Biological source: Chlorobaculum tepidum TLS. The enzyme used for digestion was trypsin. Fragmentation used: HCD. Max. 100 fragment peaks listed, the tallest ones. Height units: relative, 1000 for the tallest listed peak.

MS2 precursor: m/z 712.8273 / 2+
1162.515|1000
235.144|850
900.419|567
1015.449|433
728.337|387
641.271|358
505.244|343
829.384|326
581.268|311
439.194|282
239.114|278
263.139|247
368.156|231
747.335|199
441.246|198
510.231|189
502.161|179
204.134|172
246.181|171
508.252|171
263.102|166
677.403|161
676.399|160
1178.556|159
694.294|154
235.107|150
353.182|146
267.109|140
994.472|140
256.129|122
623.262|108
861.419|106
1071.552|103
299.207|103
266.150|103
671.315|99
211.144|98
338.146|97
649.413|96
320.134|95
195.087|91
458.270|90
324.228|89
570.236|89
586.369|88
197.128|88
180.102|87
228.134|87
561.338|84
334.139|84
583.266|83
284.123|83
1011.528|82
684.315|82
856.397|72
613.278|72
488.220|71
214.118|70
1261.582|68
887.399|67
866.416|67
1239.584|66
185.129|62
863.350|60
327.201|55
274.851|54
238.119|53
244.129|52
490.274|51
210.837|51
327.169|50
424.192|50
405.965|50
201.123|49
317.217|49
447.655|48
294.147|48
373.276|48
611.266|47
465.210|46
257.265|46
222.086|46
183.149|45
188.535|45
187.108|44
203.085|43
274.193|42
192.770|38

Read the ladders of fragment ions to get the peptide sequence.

Neutral precursor mass: 1423.640 Da, from m/z 712.8273 at charge 2+.

Beginning at water plus a proton (19.018), read the y ions from the C-terminus:
y(n) 508.252: +489.234 = an unread stretch
y(n) 671.315: +163.063 = Y
y(n) 728.337: +57.022 = G
y(n) 829.384: +101.047 = T
y(n) 900.419: +71.035 = A
y(n) 1015.449: +115.030 = D
y(n) 1162.515: +147.066 = F
y(n) 1261.582: +99.067 = V
Between the last y ion and the whole peptide (MH+): 163.07 = Y

Reading, N- to C-terminus: YVFDATGY[gap 489.234] (unresolved stretches are given as masses).

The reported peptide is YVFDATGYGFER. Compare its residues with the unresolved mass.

The gap of 489.234 is GFER, calculated 489.234.
Its calculated mass is 1423.641 Da, and the precursor gives 1423.640.

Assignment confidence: 99%
Peaks accounted for:
- a2, 235.14
- b2, 263.14
- internal FDA, 334.14
- y4, 508.25
- y5, 671.32
- y6, 728.34
- y7, 829.38
- y8, 900.42
- y9, 1015.45
- y10, 1162.52
- y11, 1261.58